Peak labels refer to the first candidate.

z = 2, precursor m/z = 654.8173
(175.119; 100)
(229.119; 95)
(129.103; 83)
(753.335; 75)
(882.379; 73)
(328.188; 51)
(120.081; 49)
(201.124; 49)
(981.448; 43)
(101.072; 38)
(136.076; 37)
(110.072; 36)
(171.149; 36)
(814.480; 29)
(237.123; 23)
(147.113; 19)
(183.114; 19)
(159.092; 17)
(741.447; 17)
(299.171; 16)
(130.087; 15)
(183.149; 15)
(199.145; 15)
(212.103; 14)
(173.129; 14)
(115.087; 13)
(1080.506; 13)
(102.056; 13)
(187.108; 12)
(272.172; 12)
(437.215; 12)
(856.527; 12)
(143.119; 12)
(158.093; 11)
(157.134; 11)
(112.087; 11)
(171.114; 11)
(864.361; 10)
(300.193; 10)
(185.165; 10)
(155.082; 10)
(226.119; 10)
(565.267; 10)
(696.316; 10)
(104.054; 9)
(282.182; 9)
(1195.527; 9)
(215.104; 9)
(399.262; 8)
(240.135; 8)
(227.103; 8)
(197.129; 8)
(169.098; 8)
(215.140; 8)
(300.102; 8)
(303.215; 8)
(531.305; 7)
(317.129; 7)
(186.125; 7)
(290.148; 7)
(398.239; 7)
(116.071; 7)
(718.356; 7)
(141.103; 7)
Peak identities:
175.119 y1
290.148 y2
437.215 y3
565.267 y4
696.316 y5
753.335 y6
882.379 y7
981.448 y8
1080.506 y9
229.119 b2
328.188 b3
158.093 y1-NH3
864.361 y7-H2O
201.124 a2
300.193 a3
171.149 int. VV-CO
187.108 int. DV-CO
199.145 int. VV
215.104 int. DV
317.129 int. GMQ
101.072 imm Q
102.056 imm E
104.054 imm M
112.087 imm R-NH3
120.081 imm F
Best match: LDVVEGMQFDR - 0.99
Molecular formula: C56H89N15O19S | Monoisotopic mass: 1307.6180 Da | Bonds covered: 9 of 10 | Protein: Chaperonin GroEL (groEL, A0A0K2G9S5) | Protein positions: 186-196 | Observed mass: 1307.620 Da | Peptide ends: one end was not made by the enzyme | Residues the ladder does not order: L1-D2

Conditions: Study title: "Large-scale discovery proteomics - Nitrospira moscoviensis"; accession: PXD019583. Species of origin: Nitrospira moscoviensis. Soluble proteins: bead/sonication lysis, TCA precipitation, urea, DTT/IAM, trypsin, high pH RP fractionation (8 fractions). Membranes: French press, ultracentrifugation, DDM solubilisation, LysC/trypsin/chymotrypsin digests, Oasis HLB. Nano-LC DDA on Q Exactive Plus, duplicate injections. The sample: strain: M-1; genome: NZ_CP011801.1; material: cells; medium: NOB mineral salts medium with nitrite; setting: membrane bioreactor, steady state; extract: membrane protein fraction (DDM solubilised). Protein cleavage by trypsin.